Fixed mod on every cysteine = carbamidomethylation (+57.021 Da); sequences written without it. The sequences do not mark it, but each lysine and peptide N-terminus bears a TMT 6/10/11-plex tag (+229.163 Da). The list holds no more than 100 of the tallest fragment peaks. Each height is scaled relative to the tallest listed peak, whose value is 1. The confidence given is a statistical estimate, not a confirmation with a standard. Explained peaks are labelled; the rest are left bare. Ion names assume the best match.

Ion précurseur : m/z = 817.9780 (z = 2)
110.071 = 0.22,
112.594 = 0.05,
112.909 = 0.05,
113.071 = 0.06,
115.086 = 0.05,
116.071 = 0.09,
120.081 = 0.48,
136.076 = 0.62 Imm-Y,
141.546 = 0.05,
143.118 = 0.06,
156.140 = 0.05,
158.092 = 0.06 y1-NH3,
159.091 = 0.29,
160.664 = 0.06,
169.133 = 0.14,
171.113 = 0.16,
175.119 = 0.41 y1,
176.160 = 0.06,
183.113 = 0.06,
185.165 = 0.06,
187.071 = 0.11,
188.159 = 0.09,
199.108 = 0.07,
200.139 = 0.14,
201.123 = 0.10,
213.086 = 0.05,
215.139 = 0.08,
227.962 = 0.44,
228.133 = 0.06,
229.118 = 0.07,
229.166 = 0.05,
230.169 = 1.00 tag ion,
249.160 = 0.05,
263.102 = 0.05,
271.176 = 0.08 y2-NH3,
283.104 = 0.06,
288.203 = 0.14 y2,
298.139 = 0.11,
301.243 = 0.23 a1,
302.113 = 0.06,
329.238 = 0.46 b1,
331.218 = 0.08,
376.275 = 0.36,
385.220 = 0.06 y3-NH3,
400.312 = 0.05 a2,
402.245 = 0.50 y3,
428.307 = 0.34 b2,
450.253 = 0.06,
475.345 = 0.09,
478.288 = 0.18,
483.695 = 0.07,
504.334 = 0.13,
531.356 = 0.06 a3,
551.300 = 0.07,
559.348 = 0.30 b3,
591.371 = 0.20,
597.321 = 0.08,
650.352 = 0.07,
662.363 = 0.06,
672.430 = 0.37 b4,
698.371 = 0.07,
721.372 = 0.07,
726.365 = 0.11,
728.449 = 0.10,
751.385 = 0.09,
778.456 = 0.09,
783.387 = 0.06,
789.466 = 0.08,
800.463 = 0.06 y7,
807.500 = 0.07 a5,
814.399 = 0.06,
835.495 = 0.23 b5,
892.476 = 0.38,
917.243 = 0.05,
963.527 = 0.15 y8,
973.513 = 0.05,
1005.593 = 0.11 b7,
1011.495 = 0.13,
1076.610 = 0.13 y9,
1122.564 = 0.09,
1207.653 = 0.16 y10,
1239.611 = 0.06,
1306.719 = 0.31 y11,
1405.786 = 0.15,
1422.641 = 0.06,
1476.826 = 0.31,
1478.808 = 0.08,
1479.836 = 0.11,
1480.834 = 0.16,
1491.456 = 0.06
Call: VVMLYLGLDNIR
Confidence: 99%
Modifications: only the fixed ones
Elemental formula: C72[13C]4H128N17[15N]O19S
Calculated monoisotopic mass: 1633.9428 Da
Share of listed intensity explained: 44%
Cleavages seen: 9 of 11
Source protein: Aspartate--tRNA ligase, cytoplasmic (AspRS, Q9XYM1)
Stretches of unproven order: L6-G7, L8-D9

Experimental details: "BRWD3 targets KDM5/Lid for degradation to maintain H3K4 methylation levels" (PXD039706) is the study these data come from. Sampled organism(s): Drosophila melanogaster. Sample details: material: embryos; time: 18-24 h after egg laying; extract: anti-HA immunoprecipitation; mixed conditions: BRWD3-HA IP and Oregon-R control IP, 3 replicates each. The protease here was trypsin. MS instrument: Orbitrap Fusion | fragmentation: HCD.